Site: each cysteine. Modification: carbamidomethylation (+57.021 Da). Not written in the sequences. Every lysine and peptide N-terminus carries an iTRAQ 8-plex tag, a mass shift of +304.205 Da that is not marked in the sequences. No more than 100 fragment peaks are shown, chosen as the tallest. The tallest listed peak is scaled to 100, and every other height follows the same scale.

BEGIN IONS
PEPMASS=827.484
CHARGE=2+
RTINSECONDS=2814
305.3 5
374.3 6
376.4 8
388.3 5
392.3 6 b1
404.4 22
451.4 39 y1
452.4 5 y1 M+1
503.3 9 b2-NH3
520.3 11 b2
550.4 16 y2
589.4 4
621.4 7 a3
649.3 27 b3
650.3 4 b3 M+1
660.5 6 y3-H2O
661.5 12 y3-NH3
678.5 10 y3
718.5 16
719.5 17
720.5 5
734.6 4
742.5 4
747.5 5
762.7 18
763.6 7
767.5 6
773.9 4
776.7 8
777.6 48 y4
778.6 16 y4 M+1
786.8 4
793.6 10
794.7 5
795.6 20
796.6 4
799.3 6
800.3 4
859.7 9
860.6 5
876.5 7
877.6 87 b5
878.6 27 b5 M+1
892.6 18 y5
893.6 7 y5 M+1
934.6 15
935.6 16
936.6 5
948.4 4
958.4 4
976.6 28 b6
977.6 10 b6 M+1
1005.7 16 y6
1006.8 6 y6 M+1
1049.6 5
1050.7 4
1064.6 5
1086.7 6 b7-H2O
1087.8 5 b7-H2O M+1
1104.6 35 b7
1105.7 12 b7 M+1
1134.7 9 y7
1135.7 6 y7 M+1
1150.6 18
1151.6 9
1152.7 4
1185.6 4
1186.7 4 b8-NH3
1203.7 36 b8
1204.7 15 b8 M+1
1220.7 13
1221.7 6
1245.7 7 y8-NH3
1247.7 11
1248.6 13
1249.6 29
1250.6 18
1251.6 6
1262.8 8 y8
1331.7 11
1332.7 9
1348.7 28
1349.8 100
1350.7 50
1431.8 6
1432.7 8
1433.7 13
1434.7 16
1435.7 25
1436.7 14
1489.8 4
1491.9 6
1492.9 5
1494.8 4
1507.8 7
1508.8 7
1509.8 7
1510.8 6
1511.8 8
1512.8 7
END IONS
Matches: {"SQELDVQVK": "99%"}
Modified residues: only the fixed ones | Elemental formula: C58[13C]14H124N18[15N]2O23 | Share of listed intensity explained: 43% | Cleavages seen: 8 of 8 | Protein match: Extended synaptotagmin-1 (Esyt1, Q9Z1X1) | Precursor neutral mass: 1652.953 Da

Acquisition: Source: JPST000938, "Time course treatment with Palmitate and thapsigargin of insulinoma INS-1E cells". Organism of origin: Rattus rattus. Sample details: material: INS-1E insulinoma cells; strain: INS-1E. Proteins were subjected to digestion with trypsin. Data were collected with CID fragmentation on LTQ Orbitrap Velos. Fragments were measured at unit resolution, so match them within 0.5 m/z.